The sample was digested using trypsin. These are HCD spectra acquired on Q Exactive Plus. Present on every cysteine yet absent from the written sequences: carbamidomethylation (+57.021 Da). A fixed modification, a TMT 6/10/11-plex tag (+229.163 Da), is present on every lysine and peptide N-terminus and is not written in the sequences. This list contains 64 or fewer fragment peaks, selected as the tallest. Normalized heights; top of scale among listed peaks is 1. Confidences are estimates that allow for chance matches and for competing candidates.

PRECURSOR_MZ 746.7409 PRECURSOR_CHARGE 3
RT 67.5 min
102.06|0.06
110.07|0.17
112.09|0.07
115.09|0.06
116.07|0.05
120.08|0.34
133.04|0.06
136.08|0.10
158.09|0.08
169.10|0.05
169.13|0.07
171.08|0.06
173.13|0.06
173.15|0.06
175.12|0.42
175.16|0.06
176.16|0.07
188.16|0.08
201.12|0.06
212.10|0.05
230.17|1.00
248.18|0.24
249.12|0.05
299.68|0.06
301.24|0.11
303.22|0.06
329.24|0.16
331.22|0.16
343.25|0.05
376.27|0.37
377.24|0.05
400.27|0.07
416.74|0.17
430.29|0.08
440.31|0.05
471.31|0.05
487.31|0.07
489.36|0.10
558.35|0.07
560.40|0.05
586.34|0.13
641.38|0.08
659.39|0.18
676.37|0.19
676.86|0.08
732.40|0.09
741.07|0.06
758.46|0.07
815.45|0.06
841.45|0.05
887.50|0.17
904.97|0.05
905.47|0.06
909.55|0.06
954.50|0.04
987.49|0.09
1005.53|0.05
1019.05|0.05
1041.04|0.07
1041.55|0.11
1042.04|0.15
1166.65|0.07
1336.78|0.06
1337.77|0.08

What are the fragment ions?
175.12: y1 +R, 676.37: y6, 416.74: y7^2 +R, 904.97: y17^2, 954.50: y18^2 +V, 331.22: b1 +T, 430.29: b2 +V, 487.31: b3 +G, 558.35: b4 +A, 659.39: b5 +T, 758.46: b6 +V, 887.50: b7 +E, 158.09: y1-17, 815.45: y7-17, 987.49: y9-17, 641.38: b5-18, 303.22: a1, 741.07: parent-17^3, 102.06: E immonium, 112.09: R-17 immonium, 120.08: F immonium, 230.17: cleaved tag, 905.47: y17^2 M+1

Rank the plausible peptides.
TVGATVEFTVGDRPVTGFR - 0.99

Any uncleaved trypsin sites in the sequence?
Count: 0.

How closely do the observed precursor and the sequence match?
Against the calculated m/z of 746.7409, the error is +0.1 ppm.

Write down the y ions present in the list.
y1, y6, y7, y17 and y18.